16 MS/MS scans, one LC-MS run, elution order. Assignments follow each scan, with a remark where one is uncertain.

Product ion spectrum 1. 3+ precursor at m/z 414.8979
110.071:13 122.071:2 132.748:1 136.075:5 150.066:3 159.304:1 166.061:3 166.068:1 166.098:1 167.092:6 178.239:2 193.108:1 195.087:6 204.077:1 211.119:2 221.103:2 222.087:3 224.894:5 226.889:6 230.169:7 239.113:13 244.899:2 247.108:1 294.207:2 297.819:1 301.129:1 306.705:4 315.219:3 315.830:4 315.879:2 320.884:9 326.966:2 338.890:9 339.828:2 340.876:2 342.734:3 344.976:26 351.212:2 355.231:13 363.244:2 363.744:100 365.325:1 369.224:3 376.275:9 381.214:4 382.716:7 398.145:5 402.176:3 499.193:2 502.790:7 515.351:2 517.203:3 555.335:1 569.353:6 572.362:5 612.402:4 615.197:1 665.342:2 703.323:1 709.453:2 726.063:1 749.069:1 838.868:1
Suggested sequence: THYDPPRK[TMT6plex] [very strong, 98%]
Cleavages seen: 6 of 7
Stretches of unproven order: P6-R7
Peak annotations: immonium H = 110.071 | immonium Y = 136.075 | a2 = 211.119 | b2-H2O = 221.103 | whole tag = 230.169 | b2 = 239.113 | internal HY = 301.129 | y3-NH3^2 = 306.705 | y3^2 = 315.219 | internal PPR = 351.212 | y4-NH3^2 = 355.231 | y4^2 = 363.744 | y1 = 376.275 | y7^3 = 381.214 | b3 = 402.176 | b4-H2O = 499.193 | y6^2 = 502.790 | y2-NH3 = 515.351 | b4 = 517.203 | y3-NH3 = 612.402 | y4-NH3 = 709.453

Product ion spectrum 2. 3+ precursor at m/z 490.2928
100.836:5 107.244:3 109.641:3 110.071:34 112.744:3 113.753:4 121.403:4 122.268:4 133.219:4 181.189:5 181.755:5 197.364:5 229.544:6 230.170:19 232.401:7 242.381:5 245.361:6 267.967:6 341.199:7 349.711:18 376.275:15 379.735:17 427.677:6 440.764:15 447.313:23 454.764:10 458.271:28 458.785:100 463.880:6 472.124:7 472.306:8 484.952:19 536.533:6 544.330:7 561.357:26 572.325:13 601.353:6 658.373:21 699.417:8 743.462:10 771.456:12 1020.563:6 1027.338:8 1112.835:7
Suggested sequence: NK[TMT6plex]EGLHNAK[TMT6plex] [very strong, 99%]
Cleavages seen: 7 of 8
Stretches of unproven order: N1-K2
Peak annotations: immonium H = 110.071 | whole tag = 230.170 | y4-NH3^2 = 341.199 | y4^2 = 349.711 | y1 = 376.275 | y2 = 447.313 | b6^2 = 454.764 | b2 = 472.306 | y3-NH3 = 544.330 | y3 = 561.357 | b3 = 601.353 | b4 = 658.373 | a5 = 743.462 | b5 = 771.456

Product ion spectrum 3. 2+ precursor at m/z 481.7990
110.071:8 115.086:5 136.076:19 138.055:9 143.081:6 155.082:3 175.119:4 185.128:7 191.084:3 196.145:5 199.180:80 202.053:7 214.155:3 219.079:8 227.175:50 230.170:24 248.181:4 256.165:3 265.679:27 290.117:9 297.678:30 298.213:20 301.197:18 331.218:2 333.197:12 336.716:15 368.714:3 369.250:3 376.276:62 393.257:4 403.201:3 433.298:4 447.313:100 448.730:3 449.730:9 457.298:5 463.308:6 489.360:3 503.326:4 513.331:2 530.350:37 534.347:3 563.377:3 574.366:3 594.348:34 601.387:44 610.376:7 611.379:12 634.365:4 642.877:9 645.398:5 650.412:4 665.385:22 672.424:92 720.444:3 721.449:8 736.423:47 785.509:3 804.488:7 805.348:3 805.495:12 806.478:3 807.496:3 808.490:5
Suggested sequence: IIAAM[Oxidation]AK[TMT6plex] [very strong, 98%]
Cleavages seen: 5 of 6
Stretches of unproven order: none
Peak annotations: internal AA-CO = 115.086 | internal AA = 143.081 | internal IA = 185.128 | internal AM[Oxidation]-CO = 191.084 | a2 = 199.180 | internal AM[Oxidation] = 219.079 | b2 = 227.175 | whole tag = 230.170 | internal IAA = 256.165 | internal AAM[Oxidation] = 290.117 | b3 = 298.213 | y4-CH4SO^2 = 301.197 | y4^2 = 333.197 | y5-CH4SO^2 = 336.716 | y5^2 = 368.714 | b4 = 369.250 | y1 = 376.276 | internal IAAM[Oxidation] = 403.201 | y2 = 447.313 | y3-CH4SO = 530.350 | y3 = 594.348 | y4-CH4SO = 601.387 | y4 = 665.385 | y5-CH4SO = 672.424 | y5 = 736.423 | y6-CH4SO = 785.509

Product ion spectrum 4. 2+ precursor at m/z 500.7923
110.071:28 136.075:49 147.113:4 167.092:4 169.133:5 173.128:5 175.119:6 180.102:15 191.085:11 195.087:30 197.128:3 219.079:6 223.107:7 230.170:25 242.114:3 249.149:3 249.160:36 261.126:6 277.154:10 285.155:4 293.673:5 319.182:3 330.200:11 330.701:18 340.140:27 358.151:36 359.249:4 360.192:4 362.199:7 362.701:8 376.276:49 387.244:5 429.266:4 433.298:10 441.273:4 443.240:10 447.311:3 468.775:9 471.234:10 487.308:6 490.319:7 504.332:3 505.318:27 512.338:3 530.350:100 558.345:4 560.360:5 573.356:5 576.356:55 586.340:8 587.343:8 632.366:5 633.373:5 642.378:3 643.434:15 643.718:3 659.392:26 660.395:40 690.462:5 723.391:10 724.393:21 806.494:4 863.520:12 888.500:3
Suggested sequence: HGYIPGK[TMT6plex] [very strong, 99%]
Cleavages seen: 6 of 6
Stretches of unproven order: none
Peak annotations: immonium H = 110.071 | immonium Y = 136.075 | a2 = 167.092 | b2 = 195.087 | whole tag = 230.170 | internal YI-CO = 249.160 | internal YI = 277.154 | b3-H2O = 340.140 | b3 = 358.151 | y1-NH3 = 359.249 | y1 = 376.276 | y2 = 433.298 | a4 = 443.240 | b4 = 471.234 | y3-H2O = 512.338 | y3 = 530.350 | y4 = 643.434 | y5 = 806.494 | y6 = 863.520

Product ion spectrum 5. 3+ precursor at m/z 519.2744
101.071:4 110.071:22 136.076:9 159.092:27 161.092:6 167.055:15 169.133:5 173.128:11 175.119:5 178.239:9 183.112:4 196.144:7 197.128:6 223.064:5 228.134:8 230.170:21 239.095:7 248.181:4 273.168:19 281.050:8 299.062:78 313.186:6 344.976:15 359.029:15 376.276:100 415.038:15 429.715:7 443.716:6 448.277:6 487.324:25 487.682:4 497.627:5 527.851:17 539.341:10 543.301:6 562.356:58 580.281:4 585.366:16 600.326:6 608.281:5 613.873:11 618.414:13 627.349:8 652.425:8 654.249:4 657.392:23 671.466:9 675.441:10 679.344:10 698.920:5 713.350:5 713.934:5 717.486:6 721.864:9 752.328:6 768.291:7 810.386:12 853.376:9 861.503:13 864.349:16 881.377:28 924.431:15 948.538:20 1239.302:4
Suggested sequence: LNENHSGELWK[TMT6plex] [very strong, 99%]
Cleavages seen: 10 of 10
Stretches of unproven order: none
Peak annotations: immonium H = 110.071 | immonium W = 159.092 | b2 = 228.134 | whole tag = 230.170 | y2-NH3^2 = 273.168 | y1 = 376.276 | y7^2 = 543.301 | y2 = 562.356 | a5 = 580.281 | y8^2 = 600.326 | b5 = 608.281 | y3 = 675.441 | y10-NH3^2 = 713.350 | y10^2 = 721.864 | b7 = 752.328 | a8 = 853.376 | y5 = 861.503 | b8-NH3 = 864.349 | b8 = 881.377 | y6 = 948.538

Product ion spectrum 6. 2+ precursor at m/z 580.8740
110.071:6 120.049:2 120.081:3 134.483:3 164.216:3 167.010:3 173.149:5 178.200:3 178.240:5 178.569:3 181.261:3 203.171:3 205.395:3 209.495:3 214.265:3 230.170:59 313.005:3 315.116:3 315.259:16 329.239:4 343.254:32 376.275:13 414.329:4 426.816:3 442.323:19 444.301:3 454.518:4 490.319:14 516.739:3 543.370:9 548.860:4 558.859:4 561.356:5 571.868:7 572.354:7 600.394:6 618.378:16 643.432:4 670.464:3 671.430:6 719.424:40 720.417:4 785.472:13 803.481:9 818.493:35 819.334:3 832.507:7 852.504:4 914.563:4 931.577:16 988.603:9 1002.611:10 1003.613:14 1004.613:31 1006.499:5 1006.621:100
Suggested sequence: unidentified

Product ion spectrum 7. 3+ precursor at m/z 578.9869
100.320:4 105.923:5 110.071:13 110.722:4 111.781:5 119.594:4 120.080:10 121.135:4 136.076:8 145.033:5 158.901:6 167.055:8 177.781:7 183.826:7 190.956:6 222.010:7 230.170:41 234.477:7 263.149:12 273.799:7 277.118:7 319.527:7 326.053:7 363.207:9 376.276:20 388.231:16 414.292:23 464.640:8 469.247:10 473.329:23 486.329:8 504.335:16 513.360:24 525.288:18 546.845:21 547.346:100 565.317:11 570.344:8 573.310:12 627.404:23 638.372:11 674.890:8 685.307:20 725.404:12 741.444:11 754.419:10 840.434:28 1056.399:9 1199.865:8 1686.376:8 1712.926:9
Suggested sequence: [TMT6plex]-LAVNNGPN[Deamidated]SLHGGVR [strong, 90%]
Cleavages seen: 10 of 14
Stretches of unproven order: L1-A2, G12-R15
Peak annotations: immonium H = 110.071 | whole tag = 230.170 | y5^2 = 263.149 | y7^2 = 363.207 | y4 = 388.231 | b2 = 414.292 | y9^2 = 469.247 | b3 = 513.360 | y5 = 525.288 | prec-NH3^3 = 573.310 | b4 = 627.404 | y6 = 638.372 | y7 = 725.404 | b5 = 741.444 | y8 = 840.434

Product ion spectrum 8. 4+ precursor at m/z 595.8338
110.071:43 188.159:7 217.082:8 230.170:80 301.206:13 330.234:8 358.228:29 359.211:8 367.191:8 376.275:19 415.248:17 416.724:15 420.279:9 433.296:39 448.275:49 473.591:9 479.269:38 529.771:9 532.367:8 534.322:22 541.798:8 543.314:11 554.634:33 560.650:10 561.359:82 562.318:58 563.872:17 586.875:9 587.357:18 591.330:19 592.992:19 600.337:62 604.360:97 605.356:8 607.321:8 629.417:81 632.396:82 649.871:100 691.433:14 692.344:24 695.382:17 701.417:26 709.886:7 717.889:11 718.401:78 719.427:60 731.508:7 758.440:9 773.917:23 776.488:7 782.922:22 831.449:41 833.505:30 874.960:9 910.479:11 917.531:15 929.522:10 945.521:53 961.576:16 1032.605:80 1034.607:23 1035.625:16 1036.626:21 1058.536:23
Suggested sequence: [TMT6plex]-AFLASPEHVNRPIN[Deamidated]GNGK[TMT6plex] [moderate, 75%]; or [TMT6plex]-AFLASPEHVN[Deamidated]RPINGNGK[TMT6plex] [very weak, 5%]; or [TMT6plex]-AFLASPEHVNRPINGN[Deamidated]GK[TMT6plex] [very weak, 5%]
The site of the modification is ambiguous.
Peak annotations (top candidate): immonium H = 110.071 | whole tag = 230.170 | b1 = 301.206 | y1 = 376.275 | a2 = 420.279 | y2 = 433.296 | b2 = 448.275 | y11^3 = 479.269 | b8^2 = 541.798 | y8^2 = 543.314 | y13^3 = 554.634 | b3 = 561.359 | b9^2 = 591.330 | b14^3 = 592.992 | y9^2 = 600.337 | y4 = 604.360 | y15^3 = 607.321 | b4 = 632.396 | y10^2 = 649.871 | a5 = 691.433 | b5-H2O = 701.417 | y11-NH3^2 = 709.886 | b11-NH3^2 = 717.889 | y11^2 = 718.401 | b5 = 719.427 | y12-H2O^2 = 773.917 | y12^2 = 782.922 | y13^2 = 831.449 | y14^2 = 874.960 | y15^2 = 910.479 | a7 = 917.531 | y7 = 929.522 | b7 = 945.521

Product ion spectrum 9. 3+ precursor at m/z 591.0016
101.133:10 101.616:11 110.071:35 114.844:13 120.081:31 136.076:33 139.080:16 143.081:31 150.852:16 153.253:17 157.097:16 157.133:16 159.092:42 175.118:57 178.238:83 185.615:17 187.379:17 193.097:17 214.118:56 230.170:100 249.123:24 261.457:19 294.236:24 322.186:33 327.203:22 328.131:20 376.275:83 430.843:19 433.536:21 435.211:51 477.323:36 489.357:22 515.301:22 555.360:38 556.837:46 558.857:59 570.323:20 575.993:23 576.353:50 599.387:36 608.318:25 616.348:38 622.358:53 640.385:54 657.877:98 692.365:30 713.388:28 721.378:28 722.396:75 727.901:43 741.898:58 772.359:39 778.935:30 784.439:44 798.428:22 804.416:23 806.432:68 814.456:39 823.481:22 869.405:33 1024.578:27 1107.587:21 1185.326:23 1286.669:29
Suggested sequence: [TMT6plex]-VGETWQERPAVLR as its M+1 isotope [very strong, 99%]
Cleavages seen: 7 of 12
Stretches of unproven order: G2-E3, W5-R8, P9-A10
Peak annotations: immonium W = 159.092 | y1 = 175.118 | whole tag = 230.170 | b3 = 515.301 | y5 = 555.360 | b8^2 = 608.318 | b4 = 616.348 | b10^2 = 692.365 | y12^2 = 721.378 | b11^2 = 741.898 | y7-NH3 = 823.481

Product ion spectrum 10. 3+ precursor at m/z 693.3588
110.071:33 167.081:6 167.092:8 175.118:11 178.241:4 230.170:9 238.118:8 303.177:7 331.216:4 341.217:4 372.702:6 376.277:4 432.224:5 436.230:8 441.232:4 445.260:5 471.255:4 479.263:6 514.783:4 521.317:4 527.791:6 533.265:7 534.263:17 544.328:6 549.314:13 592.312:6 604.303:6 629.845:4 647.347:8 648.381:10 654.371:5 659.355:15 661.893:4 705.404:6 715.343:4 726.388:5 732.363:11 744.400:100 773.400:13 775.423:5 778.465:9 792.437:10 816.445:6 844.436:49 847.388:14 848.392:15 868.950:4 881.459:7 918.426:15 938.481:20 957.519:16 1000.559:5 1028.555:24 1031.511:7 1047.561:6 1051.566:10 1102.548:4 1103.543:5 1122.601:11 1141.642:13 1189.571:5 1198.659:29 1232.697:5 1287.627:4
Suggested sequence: HANLLVGSPSALADQATEQR [very strong, 99%]
Cleavages seen: 16 of 19
Stretches of unproven order: H1-L4
Peak annotations: immonium H = 110.071 | y1 = 175.118 | y2 = 303.177 | internal NLL = 341.217 | y3 = 432.224 | b4 = 436.230 | a5 = 521.317 | y4 = 533.265 | b5 = 549.314 | y5 = 604.303 | b6 = 648.381 | b7 = 705.404 | y6-NH3 = 715.343 | y6 = 732.363 | b16^2 = 773.400 | b8 = 792.437 | y7 = 847.388 | y7 iso1 = 848.392 | y8 = 918.426 | y9 = 1031.511 | b11 = 1047.561 | y10 = 1102.548 | y10 iso1 = 1103.543 | y11 = 1189.571

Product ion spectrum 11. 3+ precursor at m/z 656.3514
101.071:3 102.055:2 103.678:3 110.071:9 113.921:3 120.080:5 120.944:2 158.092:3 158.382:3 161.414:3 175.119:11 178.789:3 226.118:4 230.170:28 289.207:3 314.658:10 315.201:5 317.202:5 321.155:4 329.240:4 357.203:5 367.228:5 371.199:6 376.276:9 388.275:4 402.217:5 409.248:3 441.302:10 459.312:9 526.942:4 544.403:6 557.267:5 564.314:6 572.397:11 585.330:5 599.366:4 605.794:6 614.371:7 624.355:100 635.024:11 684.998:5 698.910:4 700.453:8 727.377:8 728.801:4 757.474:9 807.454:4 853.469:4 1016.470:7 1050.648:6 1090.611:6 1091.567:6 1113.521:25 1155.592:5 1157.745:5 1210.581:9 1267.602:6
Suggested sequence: K[TMT6plex]TIQGPPSSDYIFER [strong, 85%]; or [TMT6plex]-KTIQGPPSSDYIFER [very weak, 10%]
The site of the modification is ambiguous.
Cleavages seen: 10 of 14
Stretches of unproven order: K1-T2, S8-D10, F13-E14
Peak annotations (top candidate): immonium Q = 101.071 | immonium E = 102.055 | immonium F = 120.080 | y1-NH3 = 158.092 | y1 = 175.119 | y3^2 = 226.118 | whole tag = 230.170 | b2-H2O = 441.302 | b2 = 459.312 | a3 = 544.403 | y9^2 = 557.267 | y4 = 564.314 | b3 = 572.397 | y10^2 = 605.794 | b4 = 700.453 | y5 = 727.377 | b5 = 757.474 | y8 = 1016.470 | y9 = 1113.521 | y10 = 1210.581 | y11 = 1267.602

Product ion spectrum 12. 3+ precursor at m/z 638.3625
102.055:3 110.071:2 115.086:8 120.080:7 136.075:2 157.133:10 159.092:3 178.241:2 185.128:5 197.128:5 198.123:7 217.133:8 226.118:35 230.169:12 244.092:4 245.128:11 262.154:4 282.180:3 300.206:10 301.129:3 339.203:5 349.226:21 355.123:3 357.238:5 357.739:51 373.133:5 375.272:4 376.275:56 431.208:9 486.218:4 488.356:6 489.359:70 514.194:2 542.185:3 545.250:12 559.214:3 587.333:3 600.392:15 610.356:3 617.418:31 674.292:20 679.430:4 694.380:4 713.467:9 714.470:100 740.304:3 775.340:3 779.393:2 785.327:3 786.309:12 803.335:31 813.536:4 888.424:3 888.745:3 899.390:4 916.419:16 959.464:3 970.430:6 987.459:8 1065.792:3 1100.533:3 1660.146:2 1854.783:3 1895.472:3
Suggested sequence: ALPFWNEEIVPQIK[TMT6plex] [very strong, 99%]
Cleavages seen: 8 of 13
Stretches of unproven order: A1-L2, F4-E8
Peak annotations: immonium E = 102.055 | immonium F = 120.080 | a2 = 157.133 | immonium W = 159.092 | b2 = 185.128 | internal VP = 197.128 | internal PQ-CO = 198.123 | internal PF-CO = 217.133 | internal PQ = 226.118 | whole tag = 230.169 | internal NE = 244.092 | internal PF = 245.128 | b3 = 282.180 | internal WN = 301.129 | internal PQI = 339.203 | y4-NH3^2 = 349.226 | internal NEE-H2O = 355.123 | y4^2 = 357.739 | internal NEE = 373.133 | y1 = 376.275 | internal PFW = 431.208 | internal NEEI = 486.218 | y2 = 489.359 | internal PFWN = 545.250 | internal WNEE = 559.214 | y3-NH3 = 600.392 | y3 = 617.418 | internal PFWNE = 674.292 | y4 = 714.470 | internal PFWNEE = 803.335 | y5 = 813.536 | a8 = 959.464 | b8-NH3 = 970.430 | b8 = 987.459 | b9 = 1100.533

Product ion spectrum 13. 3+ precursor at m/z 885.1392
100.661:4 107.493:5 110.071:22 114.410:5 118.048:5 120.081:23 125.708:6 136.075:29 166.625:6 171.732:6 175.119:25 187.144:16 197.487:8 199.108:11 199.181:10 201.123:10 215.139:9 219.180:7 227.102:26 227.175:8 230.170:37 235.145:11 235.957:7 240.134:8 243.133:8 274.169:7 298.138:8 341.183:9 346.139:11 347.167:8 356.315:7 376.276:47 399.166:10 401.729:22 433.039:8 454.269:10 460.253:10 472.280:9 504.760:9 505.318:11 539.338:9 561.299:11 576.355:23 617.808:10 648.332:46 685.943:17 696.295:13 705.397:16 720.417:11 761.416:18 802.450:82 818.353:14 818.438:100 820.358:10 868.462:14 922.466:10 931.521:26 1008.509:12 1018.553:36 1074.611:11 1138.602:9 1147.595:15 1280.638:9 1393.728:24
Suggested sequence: ITGSILLHLNESDLESLGISTLGDR [very strong, 99%]
Cleavages seen: 13 of 24
Stretches of unproven order: I1-T2, G3-I5, L6-D13, G23-D24
Peak annotations: immonium H = 110.071 | y1 = 175.119 | a2 = 187.144 | b2 = 215.139 | b4-H2O = 341.183 | y3 = 347.167 | b5-H2O = 454.269 | y4 = 460.253 | b5 = 472.280 | y5 = 561.299 | y6 = 648.332 | y7 = 761.416 | y8 = 818.438 | y9 = 931.521 | y10 = 1018.553 | y11 = 1147.595 | b13 = 1393.728

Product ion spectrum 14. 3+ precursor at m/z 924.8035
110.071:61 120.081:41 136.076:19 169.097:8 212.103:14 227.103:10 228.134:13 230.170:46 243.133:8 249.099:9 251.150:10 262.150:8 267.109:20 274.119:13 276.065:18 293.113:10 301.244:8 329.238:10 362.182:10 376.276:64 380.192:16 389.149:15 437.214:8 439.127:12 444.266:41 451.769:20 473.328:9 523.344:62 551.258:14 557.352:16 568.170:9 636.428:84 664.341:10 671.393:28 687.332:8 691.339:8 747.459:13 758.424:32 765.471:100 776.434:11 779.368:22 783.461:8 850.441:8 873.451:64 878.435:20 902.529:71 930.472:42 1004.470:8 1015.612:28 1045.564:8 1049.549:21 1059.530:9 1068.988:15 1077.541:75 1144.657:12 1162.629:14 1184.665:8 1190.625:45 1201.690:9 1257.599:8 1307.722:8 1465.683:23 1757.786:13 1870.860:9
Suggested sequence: [TMT6plex]-VDLNSN[Deamidated]GFIC[Carbamidomethyl]DYELHELFK[TMT6plex] [very strong, 99%]
Cleavages seen: 17 of 18
Stretches of unproven order: C10-D11
Peak annotations: immonium H = 110.071 | immonium F = 120.081 | immonium Y = 136.076 | internal LN = 228.134 | whole tag = 230.170 | internal EL = 243.133 | internal HE-H2O = 249.099 | internal LH = 251.150 | internal HE = 267.109 | internal C[Carbamidomethyl]D = 276.065 | internal YE = 293.113 | a1 = 301.244 | b1 = 329.238 | internal ELH-H2O = 362.182 | y1 = 376.276 | internal ELH = 380.192 | internal IC[Carbamidomethyl]D = 389.149 | internal C[Carbamidomethyl]DY = 439.127 | b2 = 444.266 | y5^2 = 451.769 | y2 = 523.344 | b3 = 557.352 | internal C[Carbamidomethyl]DYE = 568.170 | y3 = 636.428 | b4 = 671.393 | y4-H2O = 747.459 | b5 = 758.424 | y4 = 765.471 | b6 = 873.451 | y5 = 902.529 | b7 = 930.472 | b15^2 = 1004.470 | y6 = 1015.612 | a8 = 1049.549 | b8-H2O = 1059.530 | b16^2 = 1068.988 | b8 = 1077.541 | y7 = 1144.657 | a9 = 1162.629 | b9 = 1190.625 | y8 = 1307.722 | b11 = 1465.683 | b13 = 1757.786 | b14 = 1870.860

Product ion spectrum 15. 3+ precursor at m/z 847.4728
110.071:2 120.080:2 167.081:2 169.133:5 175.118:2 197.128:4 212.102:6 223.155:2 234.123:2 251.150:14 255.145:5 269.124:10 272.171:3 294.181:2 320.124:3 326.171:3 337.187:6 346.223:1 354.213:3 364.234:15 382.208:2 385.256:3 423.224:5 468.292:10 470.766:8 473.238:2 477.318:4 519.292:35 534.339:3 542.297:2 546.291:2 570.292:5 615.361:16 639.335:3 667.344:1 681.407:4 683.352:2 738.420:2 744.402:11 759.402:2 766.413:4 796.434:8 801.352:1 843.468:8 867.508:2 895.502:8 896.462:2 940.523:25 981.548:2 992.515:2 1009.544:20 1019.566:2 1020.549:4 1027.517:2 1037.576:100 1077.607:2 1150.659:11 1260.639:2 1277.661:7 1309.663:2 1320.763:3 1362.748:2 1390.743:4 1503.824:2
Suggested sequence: LHLLGFDVNPNGLLPPVEFPVPR [very strong, 99%]
Cleavages seen: 19 of 22
Stretches of unproven order: L1-H2, P10-N11, P20-V21
Peak annotations: immonium H = 110.071 | immonium F = 120.080 | internal PV-CO = 169.133 | y1 = 175.118 | internal PV = 197.128 | internal NP = 212.102 | a2 = 223.155 | b2 = 251.150 | y2-NH3 = 255.145 | internal PNG = 269.124 | y2 = 272.171 | internal PPV = 294.181 | internal GFD = 320.124 | internal PVE = 326.171 | b3-H2O = 346.223 | y3-NH3 = 354.213 | b3 = 364.234 | internal PNGL = 382.208 | internal PPVE = 423.224 | y4 = 468.292 | y8^2 = 470.766 | internal PVEF = 473.238 | b4 = 477.318 | y9^2 = 519.292 | b5 = 534.339 | internal PPVEF = 570.292 | y5 = 615.361 | b12^2 = 639.335 | internal PPVEFP = 667.344 | b6 = 681.407 | y6 = 744.402 | b7 = 796.434 | y7 = 843.468 | a8 = 867.508 | b8 = 895.502 | y8 = 940.523 | a9 = 981.548 | b9-NH3 = 992.515 | b9 = 1009.544 | y9-H2O = 1019.566 | y9-NH3 = 1020.549 | y9 = 1037.576 | y10 = 1150.659 | b12-NH3 = 1260.639 | b12 = 1277.661 | y12 = 1320.763 | a13 = 1362.748 | b13 = 1390.743 | b14 = 1503.824

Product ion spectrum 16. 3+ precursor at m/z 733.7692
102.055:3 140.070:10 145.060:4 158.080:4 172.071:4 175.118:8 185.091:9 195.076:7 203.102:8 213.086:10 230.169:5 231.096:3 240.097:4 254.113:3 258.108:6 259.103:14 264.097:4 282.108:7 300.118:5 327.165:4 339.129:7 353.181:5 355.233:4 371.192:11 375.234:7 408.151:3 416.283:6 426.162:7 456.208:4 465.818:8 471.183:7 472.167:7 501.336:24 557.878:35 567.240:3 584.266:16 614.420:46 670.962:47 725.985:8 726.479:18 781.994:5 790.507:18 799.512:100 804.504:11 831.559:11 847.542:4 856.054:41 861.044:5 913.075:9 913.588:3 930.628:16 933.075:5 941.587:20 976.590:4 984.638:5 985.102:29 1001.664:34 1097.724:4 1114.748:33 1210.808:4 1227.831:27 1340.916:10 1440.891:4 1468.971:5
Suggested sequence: ETSGNLEQLLLAVVK[TMT6plex]SIR [very strong, 99%]
Cleavages seen: 14 of 17
Stretches of unproven order: E1-T2, V14-K15, S16-I17
Peak annotations: a1 = 102.055 | internal SG = 145.060 | internal GN = 172.071 | y1 = 175.118 | a2 = 203.102 | b2-H2O = 213.086 | whole tag = 230.169 | b2 = 231.096 | internal EQ-H2O = 240.097 | internal EQ = 258.108 | internal SGN = 259.103 | b3-H2O = 300.118 | internal LEQ-H2O = 353.181 | internal QLL = 355.233 | internal LEQ = 371.192 | y3 = 375.234 | y5^2 = 416.283 | y6^2 = 465.818 | b5-H2O = 471.183 | b5-NH3 = 472.167 | y7^2 = 501.336 | y8^2 = 557.878 | b6-H2O = 584.266 | y9^2 = 614.420 | y10^2 = 670.962 | y11-H2O^2 = 725.985 | y11-NH3^2 = 726.479 | y12-H2O^2 = 790.507 | y12^2 = 799.512 | y5 = 831.559 | y13-NH3^2 = 847.542 | y13^2 = 856.054 | y14^2 = 913.075 | y6 = 930.628 | y15-NH3^2 = 933.075 | y15^2 = 941.587 | y16-NH3^2 = 976.590 | y7-NH3 = 984.638 | y16^2 = 985.102 | y7 = 1001.664 | y8-NH3 = 1097.724 | y8 = 1114.748 | y9-NH3 = 1210.808 | y9 = 1227.831 | y10 = 1340.916 | y11 = 1468.971

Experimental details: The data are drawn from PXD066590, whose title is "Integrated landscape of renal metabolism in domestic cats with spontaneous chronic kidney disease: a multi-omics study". Derived from Felis catus. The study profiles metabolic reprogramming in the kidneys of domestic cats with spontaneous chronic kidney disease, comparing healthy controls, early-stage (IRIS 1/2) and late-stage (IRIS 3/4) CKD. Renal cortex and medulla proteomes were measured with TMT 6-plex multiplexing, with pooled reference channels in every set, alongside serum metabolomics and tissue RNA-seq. The sample: material: kidney medulla. Proteins were subjected to digestion with trypsin. Run on Orbitrap Fusion Lumos.